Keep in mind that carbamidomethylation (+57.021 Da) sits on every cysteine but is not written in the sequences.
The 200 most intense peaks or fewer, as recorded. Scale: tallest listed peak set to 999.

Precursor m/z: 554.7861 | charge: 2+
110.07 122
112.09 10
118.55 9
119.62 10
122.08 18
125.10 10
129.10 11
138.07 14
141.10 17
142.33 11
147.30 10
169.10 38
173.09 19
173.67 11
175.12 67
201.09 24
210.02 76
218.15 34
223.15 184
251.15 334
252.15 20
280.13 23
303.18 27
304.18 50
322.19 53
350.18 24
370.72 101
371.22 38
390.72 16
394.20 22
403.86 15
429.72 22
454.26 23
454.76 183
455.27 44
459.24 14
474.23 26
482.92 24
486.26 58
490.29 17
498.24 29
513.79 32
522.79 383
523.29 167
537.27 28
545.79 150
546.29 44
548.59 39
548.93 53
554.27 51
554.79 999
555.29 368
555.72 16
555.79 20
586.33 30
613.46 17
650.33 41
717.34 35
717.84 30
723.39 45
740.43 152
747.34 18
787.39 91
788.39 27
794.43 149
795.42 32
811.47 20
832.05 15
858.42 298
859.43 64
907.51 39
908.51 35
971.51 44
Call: HLAHSM[+15.9949]LQR - 99%
Mods: oxidation on M6
Molecular formula: C46H77N17O13S
Monoisotopic mass: 1107.5607 Da
Precursor mass error: -2.8 ppm
Bonds covered: 6 of 8
Protein match: Uncharacterized protein C10orf62 (C10orf62, Q5T681)
Taxon: Homo sapiens
Measured neutral mass: 1107.558 Da
Order taken from the database: S5-L7
Marked peaks:
mz,ion
110.07,immonium H
112.09,immonium R-17
175.12,y1
223.15,a2
251.15,b2
252.15,b2 isotope
303.18,y2
304.18,b3-18
322.19,b3
394.20,y6(2+)
429.72,y7(2+)
454.26,y8-64(2+)
459.24,b4
486.26,y8(2+)
522.79,precursor-64(2+)
523.29,precursor-64(2+) isotope
554.79,precursor(2+)
555.29,precursor(2+) isotope
555.79,precursor(2+) 2nd isotope
586.33,y5-64
650.33,y5
723.39,y6-64
787.39,y6
788.39,y6 isotope
794.43,y7-64
795.42,y7-64 isotope
858.42,y7
859.43,y7 isotope
907.51,y8-64
908.51,y8-64 isotope
971.51,y8

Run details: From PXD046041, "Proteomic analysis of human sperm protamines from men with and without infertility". The sample material stems from Homo sapiens. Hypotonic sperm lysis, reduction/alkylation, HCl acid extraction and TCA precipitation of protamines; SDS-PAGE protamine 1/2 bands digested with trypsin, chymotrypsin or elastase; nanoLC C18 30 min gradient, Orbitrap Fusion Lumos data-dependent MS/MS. Experimental condition: material: sperm; extract: acid-extracted protamines, gel bands of protamine 1 and 2. Proteolysis was carried out with trypsin. Spectra were acquired on Orbitrap Fusion Lumos.